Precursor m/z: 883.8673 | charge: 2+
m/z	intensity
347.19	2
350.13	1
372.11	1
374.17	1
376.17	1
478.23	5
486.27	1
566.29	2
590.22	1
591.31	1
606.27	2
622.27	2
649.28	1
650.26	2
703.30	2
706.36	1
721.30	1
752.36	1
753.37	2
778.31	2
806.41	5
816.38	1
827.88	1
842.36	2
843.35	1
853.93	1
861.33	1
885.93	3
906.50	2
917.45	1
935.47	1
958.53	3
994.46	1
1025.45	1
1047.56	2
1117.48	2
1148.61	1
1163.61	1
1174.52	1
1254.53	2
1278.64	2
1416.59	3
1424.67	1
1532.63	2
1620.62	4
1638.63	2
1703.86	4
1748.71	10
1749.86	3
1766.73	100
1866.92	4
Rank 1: SFDYHQFVDETNDK with a sodium ion in place of a proton (+21.982 Da) (unlocalised)
Est. probability: 40%
Not ruled out: anything else (prob. 60%)
Observed mass: 1765.720 Da
Labelled peaks: 1766.73 [precursor] | 1620.62 [b13] | 778.31 [b6] | 1117.48 [y9] | 1532.63 [y12] | 606.27 [y5] | 650.26 [b5] | 1254.53 [y10] | 842.36 [y7] | 350.13 [b3]

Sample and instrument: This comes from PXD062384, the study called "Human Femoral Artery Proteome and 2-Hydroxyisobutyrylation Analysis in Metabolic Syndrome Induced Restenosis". The material is from Homo sapiens. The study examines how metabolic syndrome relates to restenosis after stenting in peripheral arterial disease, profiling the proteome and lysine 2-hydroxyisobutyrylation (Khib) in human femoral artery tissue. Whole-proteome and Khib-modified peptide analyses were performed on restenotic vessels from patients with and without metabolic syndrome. Enzymatic digestion was performed using trypsin. Mass spectrometer: timsTOF Pro. Fragments with a clear isotope pattern were recalculated as singly charged ions.